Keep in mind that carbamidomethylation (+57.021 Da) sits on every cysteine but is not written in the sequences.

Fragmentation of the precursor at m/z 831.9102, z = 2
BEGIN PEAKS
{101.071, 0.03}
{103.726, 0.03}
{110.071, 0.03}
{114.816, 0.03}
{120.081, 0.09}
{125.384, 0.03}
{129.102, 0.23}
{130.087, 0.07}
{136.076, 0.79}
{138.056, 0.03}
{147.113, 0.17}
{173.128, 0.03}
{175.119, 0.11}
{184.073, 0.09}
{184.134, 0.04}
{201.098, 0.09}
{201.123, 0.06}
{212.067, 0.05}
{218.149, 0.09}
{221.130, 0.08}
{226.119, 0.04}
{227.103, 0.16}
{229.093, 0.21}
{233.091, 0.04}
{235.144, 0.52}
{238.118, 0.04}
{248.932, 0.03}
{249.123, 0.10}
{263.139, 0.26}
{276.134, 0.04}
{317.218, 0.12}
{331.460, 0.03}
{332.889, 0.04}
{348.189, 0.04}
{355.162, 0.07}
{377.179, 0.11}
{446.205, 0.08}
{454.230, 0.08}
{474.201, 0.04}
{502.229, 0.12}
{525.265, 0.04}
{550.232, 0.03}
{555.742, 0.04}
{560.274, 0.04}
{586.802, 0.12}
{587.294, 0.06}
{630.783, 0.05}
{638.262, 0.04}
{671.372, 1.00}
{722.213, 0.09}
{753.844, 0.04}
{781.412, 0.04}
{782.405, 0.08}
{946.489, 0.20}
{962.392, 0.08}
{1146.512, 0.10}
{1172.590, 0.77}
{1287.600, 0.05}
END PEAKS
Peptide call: YVNNPEFQPQEVAK (high, 99%)
Mods: none
Elemental formula: C75H111N19O24
Mass error: +0.5 ppm
Bond coverage: 8 of 13
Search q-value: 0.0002
Protein match: Dynein heavy chain, putative (Tb07.29K4.310, Q57VT8)
Taxon: Trypanosoma brucei
Neutral mass: 1661.806 Da
Residues whose order the peaks leave open: Y1-V2, P5-E6, F7-Q8, P9-E11
Annotated peaks: {"147.113": "y1", "218.149": "y2", "317.218": "y3", "671.372": "y6", "946.489": "y8", "1172.590": "y10", "586.802": "y10++", "263.139": "b2", "377.179": "b3", "129.102": "y1-H2O", "130.087": "y1-NH3", "201.123": "y2-NH3", "781.412": "y7-H2O", "782.405": "y7-NH3", "474.201": "b4-NH3", "235.144": "a2", "201.098": "int NN-CO", "226.119": "int QP", "227.103": "int PE", "229.093": "int NN", "276.134": "int FQ", "355.162": "int PQE", "454.230": "int PQEV", "502.229": "int PEFQ", "525.265": "int PQEVA", "101.071": "Q immonium", "120.081": "F immonium", "136.076": "Y immonium"}

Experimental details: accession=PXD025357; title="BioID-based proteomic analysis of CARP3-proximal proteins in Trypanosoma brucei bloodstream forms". Species: Trypanosoma brucei. Conditions of this sample: material: cells; time: bloodstream form. Enzyme used for proteolysis: trypsin. Measured on Q Exactive. These are deconvoluted peaks, so an ion of higher charge, the precursor included, can appear at its 1+ m/z.